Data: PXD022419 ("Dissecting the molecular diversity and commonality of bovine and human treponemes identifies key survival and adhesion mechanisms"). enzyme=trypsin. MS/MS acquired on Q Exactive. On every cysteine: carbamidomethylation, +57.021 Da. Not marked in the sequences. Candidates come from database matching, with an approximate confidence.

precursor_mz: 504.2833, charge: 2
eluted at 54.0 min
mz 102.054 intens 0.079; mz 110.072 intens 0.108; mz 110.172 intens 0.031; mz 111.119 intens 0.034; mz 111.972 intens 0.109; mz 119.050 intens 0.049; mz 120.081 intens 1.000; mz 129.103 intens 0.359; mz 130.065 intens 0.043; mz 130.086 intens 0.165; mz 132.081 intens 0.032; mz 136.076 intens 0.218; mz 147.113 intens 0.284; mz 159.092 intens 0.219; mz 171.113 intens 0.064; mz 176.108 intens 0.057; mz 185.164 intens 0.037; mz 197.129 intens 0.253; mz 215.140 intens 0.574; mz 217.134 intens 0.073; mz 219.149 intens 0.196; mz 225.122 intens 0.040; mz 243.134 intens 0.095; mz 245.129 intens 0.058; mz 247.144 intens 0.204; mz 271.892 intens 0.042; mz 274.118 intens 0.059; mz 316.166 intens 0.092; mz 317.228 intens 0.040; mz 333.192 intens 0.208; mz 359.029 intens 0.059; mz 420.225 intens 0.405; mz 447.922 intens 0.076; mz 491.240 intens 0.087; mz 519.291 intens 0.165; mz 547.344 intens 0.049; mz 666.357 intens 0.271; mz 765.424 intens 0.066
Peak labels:
| m/z | ion |
|---|---|
| 102.054 | a1 |
| 120.081 | imm F |
| 129.103 | y1-H2O |
| 130.086 | y1-NH3 |
| 147.113 | y1 |
| 159.092 | imm W |
| 215.140 | a2 |
| 219.149 | internal-VF-CO |
| 225.122 | b2-H2O |
| 243.134 | b2 |
| 247.144 | internal-VF |
| 274.118 | internal-SW |
| 316.166 | y2-NH3 |
| 333.192 | y2 |
| 420.225 | y3 |
| 519.291 | y4 |
| 666.357 | y5 |
| 765.424 | y6 |
Likeliest peptide: ELVFVSWK
Conf.: 0.99
Molecular formula: C50H74N10O12; Share of listed intensity explained: 75%; Cleavages seen: 6 of 7; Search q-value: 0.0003; Stretches of unproven order: E1-L2